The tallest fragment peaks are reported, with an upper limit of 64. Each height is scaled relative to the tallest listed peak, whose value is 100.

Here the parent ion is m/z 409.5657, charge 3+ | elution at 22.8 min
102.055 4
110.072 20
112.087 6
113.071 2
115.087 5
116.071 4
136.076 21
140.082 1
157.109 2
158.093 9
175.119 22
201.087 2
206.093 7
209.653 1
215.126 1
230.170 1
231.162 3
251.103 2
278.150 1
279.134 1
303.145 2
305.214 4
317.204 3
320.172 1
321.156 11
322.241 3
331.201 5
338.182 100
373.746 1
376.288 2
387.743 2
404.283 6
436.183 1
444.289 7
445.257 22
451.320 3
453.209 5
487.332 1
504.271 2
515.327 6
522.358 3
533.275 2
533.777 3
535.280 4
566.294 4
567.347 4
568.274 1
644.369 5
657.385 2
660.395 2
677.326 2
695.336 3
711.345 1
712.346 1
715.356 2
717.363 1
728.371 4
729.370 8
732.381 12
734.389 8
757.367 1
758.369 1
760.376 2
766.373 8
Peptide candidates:
  (+304.21)-RAELDYR	99%
PTMs: a TMTpro tag on the N-terminus
Formula: C47[13C]7H88N14[15N]2O16
Explained intensity: 64%
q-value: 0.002
Protein: Tubulin-specific chaperone E (TBCE, Q15813)
Residues whose order the peaks leave open: none
Ions assigned:
- immonium E, 102.055
- immonium R-NH3, 112.087
- immonium Y, 136.076
- y1-H2O, 157.109
- y1-NH3, 158.093
- y1, 175.119
- internal-AE, 201.087
- b1 2+, 231.162
- whole tag, 305.214
- y2-H2O, 320.172
- y2-NH3, 321.156
- b3 2+, 331.201
- y2, 338.182
- b4 2+, 387.743
- y3-NH3, 436.183
- b5 2+, 445.257
- y3, 453.209
- b2-NH3, 515.327
- y4, 566.294
- b3-NH3, 644.369
- y5-H2O, 677.326
- y5, 695.336
- y6, 766.373

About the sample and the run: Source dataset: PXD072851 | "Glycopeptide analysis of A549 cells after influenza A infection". Sample details: organism: Homo sapiens; influenza A virus; strain: A549; material: cells; fraction: F14. Proteolytic enzyme: trypsin. The experiment used HCD for fragmentation.